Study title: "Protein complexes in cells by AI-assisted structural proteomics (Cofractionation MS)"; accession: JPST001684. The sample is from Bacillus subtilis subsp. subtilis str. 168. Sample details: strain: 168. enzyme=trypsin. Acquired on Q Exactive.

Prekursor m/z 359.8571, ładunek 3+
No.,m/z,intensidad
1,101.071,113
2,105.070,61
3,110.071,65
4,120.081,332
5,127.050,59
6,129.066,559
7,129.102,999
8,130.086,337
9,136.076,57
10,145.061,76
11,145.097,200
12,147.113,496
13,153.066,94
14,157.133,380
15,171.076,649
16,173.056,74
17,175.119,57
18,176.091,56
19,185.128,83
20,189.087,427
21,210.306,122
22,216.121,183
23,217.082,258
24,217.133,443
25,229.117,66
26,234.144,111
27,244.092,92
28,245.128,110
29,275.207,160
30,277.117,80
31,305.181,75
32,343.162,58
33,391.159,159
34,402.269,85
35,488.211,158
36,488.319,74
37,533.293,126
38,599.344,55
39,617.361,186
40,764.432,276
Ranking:
1. TDPFENVKK | 99%
Molecular formula: C48H76N12O16 | Matched intensity: 49% | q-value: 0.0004 | From protein: Quinol oxidase subunit 2 (qoxA, P34957) | Location: 302-310 | Taxon: Bacillus subtilis
Fragment matches: 147.11 y1 +K, 275.21 y2 +K, 488.32 y4 +NV, 617.36 y5 +E, 764.43 y6 +F, 217.08 b2 +TD, 129.10 y1-H2O, 130.09 y1-NH3, 189.09 a2, 343.16 int(ENV), 391.16 int(FEN), 488.21 int(PFEN), 120.08 imm. F